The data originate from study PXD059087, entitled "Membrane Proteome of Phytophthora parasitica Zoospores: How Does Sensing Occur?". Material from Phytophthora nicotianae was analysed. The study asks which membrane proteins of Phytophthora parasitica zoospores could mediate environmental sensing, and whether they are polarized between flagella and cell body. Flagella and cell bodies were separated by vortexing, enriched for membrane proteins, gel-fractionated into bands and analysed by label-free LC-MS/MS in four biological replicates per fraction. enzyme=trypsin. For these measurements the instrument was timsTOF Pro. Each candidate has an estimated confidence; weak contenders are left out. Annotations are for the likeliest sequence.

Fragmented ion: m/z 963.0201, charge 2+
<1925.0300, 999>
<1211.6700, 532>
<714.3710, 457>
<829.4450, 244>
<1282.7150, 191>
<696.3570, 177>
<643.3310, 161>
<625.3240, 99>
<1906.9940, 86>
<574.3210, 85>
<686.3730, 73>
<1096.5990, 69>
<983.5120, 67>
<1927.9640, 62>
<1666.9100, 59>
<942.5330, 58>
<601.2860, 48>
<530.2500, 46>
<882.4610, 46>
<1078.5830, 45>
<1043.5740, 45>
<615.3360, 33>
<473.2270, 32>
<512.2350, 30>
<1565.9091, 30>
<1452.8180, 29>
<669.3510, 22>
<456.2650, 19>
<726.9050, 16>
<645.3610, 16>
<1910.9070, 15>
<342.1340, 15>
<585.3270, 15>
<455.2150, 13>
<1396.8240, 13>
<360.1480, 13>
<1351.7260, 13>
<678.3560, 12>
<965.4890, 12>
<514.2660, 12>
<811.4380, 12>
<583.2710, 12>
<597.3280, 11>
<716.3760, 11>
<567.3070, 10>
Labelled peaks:
* 574.3210 = y6
* 645.3610 = y7 +A
* 829.4450 = y9 +PS
* 942.5330 = y10 +L
* 1043.5740 = y11 +T
* 1211.6700 = y13 +PA
* 1282.7150 = y14 +A
* 1452.8180 = y16 +GL
* 726.9050 = y16 2+
* 1565.9091 = y17 +L
* 360.1480 = b3 +EET
* 473.2270 = b4 +L
* 530.2500 = b5 +G
* 643.3310 = b6 +L
* 714.3710 = b7 +A
* 882.4610 = b9 +PA
* 983.5120 = b10 +T
* 1096.5990 = b11 +L
* 1351.7260 = b14 +PSA
* 811.4380 = y9-H2O
* 597.3280 = y13-H2O 2+
* 342.1340 = b3-H2O
* 455.2150 = b4-H2O
* 512.2350 = b5-H2O
* 625.3240 = b6-H2O
* 696.3570 = b7-H2O
* 965.4890 = b10-H2O
* 1078.5830 = b11-H2O
* 615.3360 = a6
* 686.3730 = a7
* 1925.0300 = prec
Suggested sequence: EETLGLAPATLPSAPVSGSK
Match confidence: 99%
Alternative assignments: none
Formula: C84H141N21O30 | Calculated mass: 1924.0153 Da | Precursor error: +5.4 ppm | Share of listed intensity explained: 90% | Precursor neutral mass: 1924.026 Da | Stretches of unproven order: E1-T3, P8-A9, P12-S13, P15-K20